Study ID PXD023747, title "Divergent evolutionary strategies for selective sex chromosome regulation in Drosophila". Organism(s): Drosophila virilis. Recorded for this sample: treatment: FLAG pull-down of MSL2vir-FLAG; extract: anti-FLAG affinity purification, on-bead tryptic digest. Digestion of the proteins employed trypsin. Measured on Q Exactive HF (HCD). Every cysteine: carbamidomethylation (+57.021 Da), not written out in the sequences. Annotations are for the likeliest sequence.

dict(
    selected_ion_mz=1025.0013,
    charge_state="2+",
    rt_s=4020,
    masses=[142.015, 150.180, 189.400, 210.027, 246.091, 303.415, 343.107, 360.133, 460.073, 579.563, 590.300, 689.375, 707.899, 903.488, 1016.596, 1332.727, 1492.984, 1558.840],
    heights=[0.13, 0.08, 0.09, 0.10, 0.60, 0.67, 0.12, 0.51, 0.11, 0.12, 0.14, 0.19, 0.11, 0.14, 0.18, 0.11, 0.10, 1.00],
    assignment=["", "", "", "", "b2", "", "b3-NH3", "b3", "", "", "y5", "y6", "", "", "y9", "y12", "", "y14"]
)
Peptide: MNNMPENTTLTIVGQVMR
Probability correct: 0.90
Elemental formula: C84H145N25O28S3
Theoretical neutral mass: 2047.9853 Da
Bond coverage: 7 of 17
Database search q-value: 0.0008
Protein match: Uncharacterized protein, isoform A (Dvir\GJ17510, B4LQX8)
Protein's organism: Drosophila virilis
Precursor neutral mass: 2047.988 Da